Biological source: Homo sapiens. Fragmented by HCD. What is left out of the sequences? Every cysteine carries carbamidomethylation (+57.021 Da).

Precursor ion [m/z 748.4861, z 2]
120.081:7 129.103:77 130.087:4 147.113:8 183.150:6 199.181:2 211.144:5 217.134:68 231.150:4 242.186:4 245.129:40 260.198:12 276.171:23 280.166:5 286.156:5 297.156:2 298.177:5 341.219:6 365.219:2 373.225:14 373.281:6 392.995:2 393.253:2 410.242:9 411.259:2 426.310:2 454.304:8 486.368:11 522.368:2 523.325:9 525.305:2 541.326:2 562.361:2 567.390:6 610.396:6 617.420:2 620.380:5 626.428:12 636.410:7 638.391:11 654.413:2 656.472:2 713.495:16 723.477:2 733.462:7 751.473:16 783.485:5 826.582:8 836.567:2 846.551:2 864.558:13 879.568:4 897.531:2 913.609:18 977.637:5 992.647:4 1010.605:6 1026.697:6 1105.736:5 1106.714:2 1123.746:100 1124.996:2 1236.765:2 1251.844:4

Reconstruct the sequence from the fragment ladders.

The precursor, m/z 748.4861 with charge state 2+, has neutral mass 1494.958 Da.

Reading the y ions from the C-terminus, with water plus a proton (19.018) as the start:
y1 147.113: +128.095 = K
y2 260.198: +113.085 = L/I
y3 373.281: +113.083 = L/I
y4 486.368: +113.087 = L/I
y6 656.472: +170.104 = tentatively A + V, or G + L/I, order unknown
y7 713.495: +57.023 = G
y8 826.582: +113.087 = L/I
y9 913.609: +87.027 = S
y10 1026.697: +113.088 = L/I
y11 1123.746: +97.049 = P
y12 1251.844: +128.098 = K
Remainder from the last y ion to MH+: 244.12 = tentatively F + P, or L/I + M, order unknown

Start at 1.007 (a proton) and follow the b series from the N-terminus:
b2 245.129: +244.122 = tentatively F + P, or L/I + M, order unknown
b3 373.225: +128.096 = K
b? 783.485: +410.260 = a stretch of undetermined residues
b? 897.531: +114.046 = maybe N, or G + G
b? 1010.605: +113.074 = L/I
b? 1236.765: +226.160 = maybe L/I + L/I
The gap from the last b ion to the whole peptide (MH+, less water) is 241.19, which corresponds to tentatively K + L/I, order unknown

Across the two ladders, b 897.531 to the complement of y 656.472: 57.03 = G

What the steps support is [244.122]KPLSLGGLLLLK; they leave the rest open. Read L as L or I.

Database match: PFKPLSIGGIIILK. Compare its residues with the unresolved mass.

- PF: calculated 244.121, observed 244.122
Peptide mass: 1494.954 Da (calculated).

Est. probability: 0.99
Fragment annotation:
120.081 imm F
129.103 y1-H2O
130.087 y1-NH3
147.113 y1
183.150 int(PL-CO)
211.144 int(PL)
217.134 a2
242.186 y2-H2O
245.129 b2
260.198 y2
276.171 int(FK)
280.166 int(PLS-H2O)
298.177 int(PLS)
341.219 int(IGGI)
373.225 b3
373.281 y3
411.259 int(PLSI)
486.368 y4
525.305 int(PLSIGG)
617.420 y12-H2O^2
626.428 y12^2
656.472 y6
713.495 y7
783.485 b7
826.582 y8
897.531 b9
913.609 y9
1010.605 b10
1026.697 y10
1105.736 y11-H2O
1106.714 y11-NH3
1123.746 y11
1236.765 b12
1251.844 y12